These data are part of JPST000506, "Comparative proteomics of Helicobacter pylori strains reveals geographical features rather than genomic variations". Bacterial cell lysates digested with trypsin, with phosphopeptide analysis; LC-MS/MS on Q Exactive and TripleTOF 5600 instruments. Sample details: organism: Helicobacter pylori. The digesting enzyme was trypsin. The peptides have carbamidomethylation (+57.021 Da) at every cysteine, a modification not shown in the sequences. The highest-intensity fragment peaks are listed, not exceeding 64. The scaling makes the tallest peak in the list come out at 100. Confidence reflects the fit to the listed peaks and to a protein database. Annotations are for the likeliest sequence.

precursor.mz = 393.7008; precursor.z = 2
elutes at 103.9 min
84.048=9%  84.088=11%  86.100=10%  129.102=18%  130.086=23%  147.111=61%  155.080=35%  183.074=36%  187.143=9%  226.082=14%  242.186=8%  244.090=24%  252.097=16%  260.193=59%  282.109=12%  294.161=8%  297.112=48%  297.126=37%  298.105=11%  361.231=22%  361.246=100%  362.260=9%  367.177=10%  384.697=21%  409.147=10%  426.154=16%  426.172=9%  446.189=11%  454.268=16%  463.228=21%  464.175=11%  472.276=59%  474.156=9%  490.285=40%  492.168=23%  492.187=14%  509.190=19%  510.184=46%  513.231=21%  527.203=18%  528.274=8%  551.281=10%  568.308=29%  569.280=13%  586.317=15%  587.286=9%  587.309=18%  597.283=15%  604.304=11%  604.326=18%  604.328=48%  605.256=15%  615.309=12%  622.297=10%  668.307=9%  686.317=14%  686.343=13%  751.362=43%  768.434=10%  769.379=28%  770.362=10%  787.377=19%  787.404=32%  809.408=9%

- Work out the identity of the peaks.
  m/z 147.11: y1
m/z 260.19: y2
m/z 361.25: y3
m/z 490.29: y4
m/z 604.33: y5
m/z 183.07: b2
m/z 297.11: b3
m/z 426.15: b4
m/z 527.20: b5
m/z 129.10: y1-H2O
m/z 130.09: y1-NH3
m/z 472.28: y4-H2O
m/z 586.32: y5-H2O
m/z 587.31: y5-NH3
m/z 294.16: y5-NH3(2+)
m/z 509.19: b5-H2O
m/z 510.18: b5-NH3
m/z 155.08: a2
m/z 384.70: precursor-H2O(2+)
m/z 244.09: internal NE

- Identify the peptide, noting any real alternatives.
  [Gln->pyro-Glu]-QANETLK
Assignment confidence: 0.99

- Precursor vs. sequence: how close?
  The deviation from the calculated m/z of 393.7032 is -6.2 ppm.